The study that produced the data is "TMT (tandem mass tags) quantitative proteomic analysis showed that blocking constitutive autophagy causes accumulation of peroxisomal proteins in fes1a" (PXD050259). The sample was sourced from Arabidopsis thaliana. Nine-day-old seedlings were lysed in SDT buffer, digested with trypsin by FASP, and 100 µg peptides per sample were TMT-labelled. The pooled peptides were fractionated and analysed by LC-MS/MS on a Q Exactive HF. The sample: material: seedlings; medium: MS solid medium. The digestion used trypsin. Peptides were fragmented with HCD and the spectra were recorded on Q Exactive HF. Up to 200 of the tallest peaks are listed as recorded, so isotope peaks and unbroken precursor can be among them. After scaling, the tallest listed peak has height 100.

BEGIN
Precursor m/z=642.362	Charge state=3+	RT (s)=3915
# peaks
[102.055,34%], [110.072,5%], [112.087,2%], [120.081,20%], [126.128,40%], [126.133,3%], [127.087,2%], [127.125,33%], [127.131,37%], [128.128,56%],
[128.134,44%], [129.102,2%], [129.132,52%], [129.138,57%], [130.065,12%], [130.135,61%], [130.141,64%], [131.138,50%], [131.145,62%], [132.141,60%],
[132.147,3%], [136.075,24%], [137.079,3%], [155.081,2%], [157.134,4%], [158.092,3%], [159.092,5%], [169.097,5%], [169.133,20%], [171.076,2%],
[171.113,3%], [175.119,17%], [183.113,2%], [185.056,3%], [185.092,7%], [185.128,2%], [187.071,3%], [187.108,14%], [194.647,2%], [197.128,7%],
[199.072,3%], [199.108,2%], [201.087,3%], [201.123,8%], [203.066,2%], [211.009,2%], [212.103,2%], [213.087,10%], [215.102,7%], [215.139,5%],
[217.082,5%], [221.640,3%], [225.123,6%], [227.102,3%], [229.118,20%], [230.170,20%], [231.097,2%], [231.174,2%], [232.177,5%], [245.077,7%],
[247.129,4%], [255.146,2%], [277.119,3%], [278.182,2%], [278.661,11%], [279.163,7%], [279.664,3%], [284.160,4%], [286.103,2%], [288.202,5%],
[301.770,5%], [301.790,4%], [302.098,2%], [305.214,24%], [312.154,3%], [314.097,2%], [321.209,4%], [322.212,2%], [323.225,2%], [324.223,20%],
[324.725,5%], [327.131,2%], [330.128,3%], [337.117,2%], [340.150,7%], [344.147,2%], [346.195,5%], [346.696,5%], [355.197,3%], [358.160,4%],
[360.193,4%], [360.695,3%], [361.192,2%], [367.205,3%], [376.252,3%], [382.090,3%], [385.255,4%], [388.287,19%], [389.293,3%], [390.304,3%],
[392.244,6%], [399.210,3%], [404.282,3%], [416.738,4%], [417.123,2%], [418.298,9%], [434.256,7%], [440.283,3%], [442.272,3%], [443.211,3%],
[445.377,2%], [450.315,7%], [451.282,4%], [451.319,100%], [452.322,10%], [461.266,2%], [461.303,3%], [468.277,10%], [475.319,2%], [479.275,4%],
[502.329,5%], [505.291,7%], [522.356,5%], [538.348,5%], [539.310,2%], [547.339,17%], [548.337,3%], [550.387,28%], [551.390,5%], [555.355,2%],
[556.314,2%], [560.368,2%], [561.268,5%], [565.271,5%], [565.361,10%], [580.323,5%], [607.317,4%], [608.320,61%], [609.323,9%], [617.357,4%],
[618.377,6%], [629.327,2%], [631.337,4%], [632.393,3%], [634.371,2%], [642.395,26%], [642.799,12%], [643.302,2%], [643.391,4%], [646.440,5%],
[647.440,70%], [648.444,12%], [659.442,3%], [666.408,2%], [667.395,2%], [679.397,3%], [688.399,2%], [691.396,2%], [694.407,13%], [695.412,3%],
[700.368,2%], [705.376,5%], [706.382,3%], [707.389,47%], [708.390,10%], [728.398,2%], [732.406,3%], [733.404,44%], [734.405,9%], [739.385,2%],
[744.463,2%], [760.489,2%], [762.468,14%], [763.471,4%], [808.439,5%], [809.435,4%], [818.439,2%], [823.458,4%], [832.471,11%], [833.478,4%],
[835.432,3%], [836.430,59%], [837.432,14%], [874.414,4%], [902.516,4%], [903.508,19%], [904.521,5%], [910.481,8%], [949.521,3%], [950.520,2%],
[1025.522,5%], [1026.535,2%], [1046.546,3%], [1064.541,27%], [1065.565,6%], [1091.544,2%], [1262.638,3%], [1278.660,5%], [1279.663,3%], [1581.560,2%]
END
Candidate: (+304.21)-SSEVELDVDPVK(+304.21)
Confidence in the match: firm
Other contenders: -
Calculated mass: 1924.0650 Da
Residues the ladder does not order: none
Fragment annotation: [(451.319, "y(1)"), (550.387, "y(2)"), (647.440, "y(3)"), (324.223, "y(3)²⁺"), (762.468, "y(4)"), (392.244, "b(1)"), (479.275, "b(2)"), (608.320, "b(3)"), (707.389, "b(4)"), (836.430, "b(5)"), (949.521, "b(6)"), (1064.541, "b(7)"), (744.463, "y(4)-H2O"), (461.266, "b(2)-H2O"), (451.282, "a(2)"), (580.323, "a(3)"), (679.397, "a(4)"), (808.439, "a(5)"), (169.133, "int(PV-CO)"), (185.092, "int(DP-CO)"), (187.108, "int(DV-CO)"), (197.128, "int(PV)"), (199.072, "int(SE-H2O)"), (201.123, "int(EV-CO)"), (213.087, "int(DP)"), (215.102, "int(DV)"), (217.082, "int(SE)"), (229.118, "int(EV)"), (312.154, "int(VDP)"), (330.128, "int(DVD)"), (340.150, "int(EVE-H2O)"), (358.160, "int(EVE)"), (443.211, "int(LDVD)"), (102.055, "immonium E"), (305.214, "whole tag"), (126.128, "reporter"), (126.133, "reporter"), (127.125, "reporter"), (127.131, "reporter"), (128.128, "reporter"), (128.134, "reporter"), (129.132, "reporter"), (129.138, "reporter"), (130.135, "reporter"), (130.141, "reporter"), (131.138, "reporter"), (131.145, "reporter"), (132.141, "reporter"), (132.147, "reporter"), (324.725, "y(3)²⁺ 13C"), (452.322, "y(1) 13C"), (551.390, "y(2) 13C"), (609.323, "b(3) 13C"), (648.444, "y(3) 13C"), (708.390, "b(4) 13C"), (763.471, "y(4) 13C"), (837.432, "b(5) 13C"), (950.520, "b(6) 13C")]
Likely interfering peptide: (+304.21)-EALDVAITDENK(+304.21) [z=3] - b(2) 505.291, y(2) 565.361, b(3) 618.377, y(3) 694.407, b(4) 733.404, y(4) 809.435, b(5) 832.471, b(6) 903.508, y(5) 910.481